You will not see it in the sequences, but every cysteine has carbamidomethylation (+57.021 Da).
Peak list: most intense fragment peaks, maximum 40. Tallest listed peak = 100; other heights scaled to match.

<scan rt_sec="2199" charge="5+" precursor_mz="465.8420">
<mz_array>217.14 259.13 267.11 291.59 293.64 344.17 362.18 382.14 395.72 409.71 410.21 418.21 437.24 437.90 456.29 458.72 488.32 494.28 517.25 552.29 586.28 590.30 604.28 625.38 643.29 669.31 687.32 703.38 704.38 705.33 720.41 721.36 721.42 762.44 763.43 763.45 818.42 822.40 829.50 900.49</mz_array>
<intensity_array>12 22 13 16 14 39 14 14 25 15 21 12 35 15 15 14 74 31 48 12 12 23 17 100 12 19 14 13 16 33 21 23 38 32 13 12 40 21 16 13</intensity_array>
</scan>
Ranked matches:
#1 HLEHSTIIYEDPQHHSLLR - high
Precursor mass error: +3.2 ppm; Bond coverage: 8 of 18; Observed mass: 2324.174 Da; Residues whose order the peaks leave open: H1-H4, I8-D11, P12-Q13, S16-R19
Identified fragments:
259.13	b4++
267.11	internal EH
293.64	b5-H2O++
344.17	b6-H2O++
362.18	b3-H2O
409.71	b7++
437.24	y7-NH3++
488.32	y4
494.28	y8++
517.25	b4
586.28	b5-H2O
604.28	b5
625.38	y5
687.32	b6-H2O
705.33	b6
762.44	y6
818.42	b7

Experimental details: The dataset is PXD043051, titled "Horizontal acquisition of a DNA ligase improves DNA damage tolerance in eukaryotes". This sample is of Adineta vaga origin. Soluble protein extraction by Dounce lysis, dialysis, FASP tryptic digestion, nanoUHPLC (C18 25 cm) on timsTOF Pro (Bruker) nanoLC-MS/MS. Experimental condition: material: whole animal soluble protein extract. The peptides come from proteins digested with trypsin. The instrument was timsTOF Pro.